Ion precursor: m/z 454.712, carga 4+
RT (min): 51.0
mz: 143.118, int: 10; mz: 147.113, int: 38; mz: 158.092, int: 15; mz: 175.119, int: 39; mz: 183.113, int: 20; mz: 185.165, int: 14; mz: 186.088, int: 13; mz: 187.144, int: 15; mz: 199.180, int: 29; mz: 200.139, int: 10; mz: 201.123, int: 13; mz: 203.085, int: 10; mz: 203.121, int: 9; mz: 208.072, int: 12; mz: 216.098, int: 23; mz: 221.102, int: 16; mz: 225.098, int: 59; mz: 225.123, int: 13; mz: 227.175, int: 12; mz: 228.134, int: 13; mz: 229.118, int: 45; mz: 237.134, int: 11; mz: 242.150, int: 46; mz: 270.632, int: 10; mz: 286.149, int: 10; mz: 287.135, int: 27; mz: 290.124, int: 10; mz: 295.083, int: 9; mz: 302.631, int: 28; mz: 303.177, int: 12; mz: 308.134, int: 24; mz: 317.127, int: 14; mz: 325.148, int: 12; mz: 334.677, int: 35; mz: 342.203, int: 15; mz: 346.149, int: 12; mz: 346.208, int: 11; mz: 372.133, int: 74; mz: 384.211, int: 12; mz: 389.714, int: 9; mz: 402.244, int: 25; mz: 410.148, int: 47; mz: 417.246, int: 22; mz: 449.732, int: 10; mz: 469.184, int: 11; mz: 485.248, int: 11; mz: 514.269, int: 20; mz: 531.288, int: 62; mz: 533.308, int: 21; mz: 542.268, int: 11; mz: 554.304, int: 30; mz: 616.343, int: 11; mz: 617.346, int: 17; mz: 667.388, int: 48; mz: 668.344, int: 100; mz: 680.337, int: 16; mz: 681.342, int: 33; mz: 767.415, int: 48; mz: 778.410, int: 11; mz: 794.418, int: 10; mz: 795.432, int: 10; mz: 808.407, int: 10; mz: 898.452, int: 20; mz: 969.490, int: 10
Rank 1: SHM(+15.99)PYTNAMVHEVQR
Est. probability: 99%
Mods: oxidation on M3 | Chemical formula: C76H118N24O24S2 | Calculated monoisotopic mass: 1814.8192 Da | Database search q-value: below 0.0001 | Protein match: Cytochrome P450 2C13, male-specific (Cyp2c13, P20814) | Observed mass: 1814.819 Da
Peaks accounted for: 158.092: y1-NH3; 175.119: y1; 186.088: NA internal; 200.139: VQ-CO internal; 201.123: EV-CO internal; 203.085: AM internal; 216.098: TN internal; 225.098: b2; 228.134: VQ internal; 229.118: EV internal; 237.134: VH internal; 286.149: y2-NH3; 287.135: TNA internal; 303.177: y2; 308.134: b3-CH4SO; 317.127: NAM internal; 334.677: y5^2; 372.133: b3; 384.211: y6^2; 402.244: y3; 449.732: y7^2; 469.184: b4; 485.248: y8^2; 531.288: y4; 542.268: y9^2; 668.344: y5; 767.415: y6; 898.452: y7; 969.490: y8

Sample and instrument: Taxon: Rattus norvegicus. Conditions of this sample: strain: Sprague-Dawley; material: liver; treatment: none (standard diet alone); dose: 0 mg/kg body weight; medium: standard diet; time: 12 weeks. The sample was digested using trypsin. Fragmentation was carried out by HCD, with Q Exactive as the instrument.